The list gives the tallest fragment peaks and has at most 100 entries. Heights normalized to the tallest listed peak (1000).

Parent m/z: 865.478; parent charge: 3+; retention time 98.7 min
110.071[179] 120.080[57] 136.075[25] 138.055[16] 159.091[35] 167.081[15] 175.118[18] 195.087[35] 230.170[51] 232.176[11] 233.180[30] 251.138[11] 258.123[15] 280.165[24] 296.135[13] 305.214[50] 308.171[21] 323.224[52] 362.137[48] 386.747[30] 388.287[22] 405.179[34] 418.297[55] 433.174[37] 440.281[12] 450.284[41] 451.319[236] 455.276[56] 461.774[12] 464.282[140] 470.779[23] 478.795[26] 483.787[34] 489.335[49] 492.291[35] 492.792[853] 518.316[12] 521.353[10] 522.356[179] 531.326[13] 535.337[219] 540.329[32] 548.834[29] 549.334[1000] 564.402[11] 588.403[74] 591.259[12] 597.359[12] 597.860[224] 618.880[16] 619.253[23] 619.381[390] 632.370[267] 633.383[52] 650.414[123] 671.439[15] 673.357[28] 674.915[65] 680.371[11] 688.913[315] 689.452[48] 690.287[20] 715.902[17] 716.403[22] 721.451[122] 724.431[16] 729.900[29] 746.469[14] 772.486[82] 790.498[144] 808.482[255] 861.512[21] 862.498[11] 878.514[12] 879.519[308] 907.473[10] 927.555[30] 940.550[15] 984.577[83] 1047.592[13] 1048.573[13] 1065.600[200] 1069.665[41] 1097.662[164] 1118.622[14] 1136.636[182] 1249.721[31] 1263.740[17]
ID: [TMTpro]-LAVTTHGLPC[Trioxidation]LAWASAQAK[TMTpro], probability 0.90
Calculated mass: 2593.4183 Da
Protein match: Prothrombin (F2, P00734)
Position in protein: 225-243
Ions assigned: y1 451.319, y2 522.356, y3 650.414, y4 721.451, y5 808.482, y6 879.519, y7 1065.600, y8 1136.636, y9 1249.721, b1 418.297, b2 489.335, b3 588.403, b4 689.452, b5 790.498, b6 927.555, b6²⁺ 464.282, b7 984.577, b7²⁺ 492.792, b8 1097.662, b8²⁺ 549.334, b9²⁺ 597.860, b10²⁺ 673.357, b11²⁺ 729.900, y3-NH3 633.383, y6-H2O 861.512, y6-NH3 862.498, y7-H2O 1047.592, y7-NH3 1048.573, y8-H2O 1118.622, b4-H2O 671.439, b5-H2O 772.486, b6-H2O²⁺ 455.276, b7-H2O²⁺ 483.787, b8-H2O²⁺ 540.329, a8 1069.665, internal HG 195.087, internal AW 258.123, internal THG 296.135, internal HGL 308.171, internal LPC[Trioxidation] 362.137, internal PC[Trioxidation]LA 433.174, internal PC[Trioxidation]LAW 619.253, internal PC[Trioxidation]LAWA 690.287, imm(H) 110.071, imm(W) 159.091, intact tag 305.214

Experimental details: Sample source (organism): Homo sapiens. Peptides were produced with trypsin as the protease. Mass spectrometer: Orbitrap Exploris 480. Fragmentation method: HCD.